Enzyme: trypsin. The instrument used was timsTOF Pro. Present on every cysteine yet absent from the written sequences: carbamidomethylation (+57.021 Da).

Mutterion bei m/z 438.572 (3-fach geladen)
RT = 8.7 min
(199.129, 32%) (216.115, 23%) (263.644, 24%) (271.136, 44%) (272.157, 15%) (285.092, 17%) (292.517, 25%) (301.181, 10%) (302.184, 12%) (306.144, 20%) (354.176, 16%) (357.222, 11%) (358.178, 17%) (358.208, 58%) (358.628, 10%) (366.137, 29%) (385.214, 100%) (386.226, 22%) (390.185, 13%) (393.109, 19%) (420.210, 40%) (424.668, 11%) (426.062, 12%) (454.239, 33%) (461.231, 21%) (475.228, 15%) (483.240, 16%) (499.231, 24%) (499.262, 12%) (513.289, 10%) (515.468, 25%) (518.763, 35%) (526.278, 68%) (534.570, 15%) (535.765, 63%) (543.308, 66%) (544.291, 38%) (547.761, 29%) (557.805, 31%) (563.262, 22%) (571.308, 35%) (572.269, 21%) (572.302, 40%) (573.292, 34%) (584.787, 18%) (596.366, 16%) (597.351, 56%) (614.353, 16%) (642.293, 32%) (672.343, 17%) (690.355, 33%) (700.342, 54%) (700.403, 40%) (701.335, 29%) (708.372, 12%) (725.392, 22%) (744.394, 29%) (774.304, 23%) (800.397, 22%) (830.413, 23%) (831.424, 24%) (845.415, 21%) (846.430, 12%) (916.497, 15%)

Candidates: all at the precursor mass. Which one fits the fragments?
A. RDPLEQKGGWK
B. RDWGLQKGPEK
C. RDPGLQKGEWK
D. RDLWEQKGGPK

Selected: D, RDLWEQKGGPK. Matching b and y ions: 0 for A, 0 for B, 0 for C and 7 for D.

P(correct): 0.98
Fragment assignments:
301.181	y3
357.222	a3
358.208	y4
385.214	b3
535.765	b9++
571.308	b4
614.353	y6
700.342	b5
725.392	y7-H2O